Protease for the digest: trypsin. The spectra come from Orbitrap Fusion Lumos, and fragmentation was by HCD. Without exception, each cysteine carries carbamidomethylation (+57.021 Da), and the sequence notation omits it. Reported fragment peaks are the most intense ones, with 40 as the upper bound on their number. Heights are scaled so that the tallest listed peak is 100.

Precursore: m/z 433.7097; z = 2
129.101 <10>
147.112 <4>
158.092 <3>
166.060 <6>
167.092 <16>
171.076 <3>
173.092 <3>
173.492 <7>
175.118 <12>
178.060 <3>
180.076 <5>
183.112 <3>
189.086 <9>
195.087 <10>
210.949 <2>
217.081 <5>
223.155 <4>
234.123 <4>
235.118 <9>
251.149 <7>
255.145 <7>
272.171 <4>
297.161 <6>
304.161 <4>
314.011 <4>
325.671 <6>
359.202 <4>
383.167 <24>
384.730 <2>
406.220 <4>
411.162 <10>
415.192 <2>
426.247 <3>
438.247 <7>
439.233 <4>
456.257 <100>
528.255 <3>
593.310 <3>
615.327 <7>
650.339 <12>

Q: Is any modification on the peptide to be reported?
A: None to report.

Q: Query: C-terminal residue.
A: R = arginine.

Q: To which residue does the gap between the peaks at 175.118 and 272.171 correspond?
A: The residue mass of proline (P) is 97.053, which matches the gap of 97.053.

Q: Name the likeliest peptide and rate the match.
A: SEGHPSPR 99%

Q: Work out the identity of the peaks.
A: 175.118: y1, 272.171: y2, 359.202: y3, 456.257: y4, 593.310: y5, 297.161: y5(2+), 650.339: y6, 325.671: y6(2+), 217.081: b2, 411.162: b4, 158.092: y1-NH3, 255.145: y2-NH3, 438.247: y4-H2O, 439.233: y4-NH3, 189.086: a2, 383.167: a4, 167.092: int(GH-CO), 195.087: int(GH), 235.118: int(HP)

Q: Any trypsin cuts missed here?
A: No, none.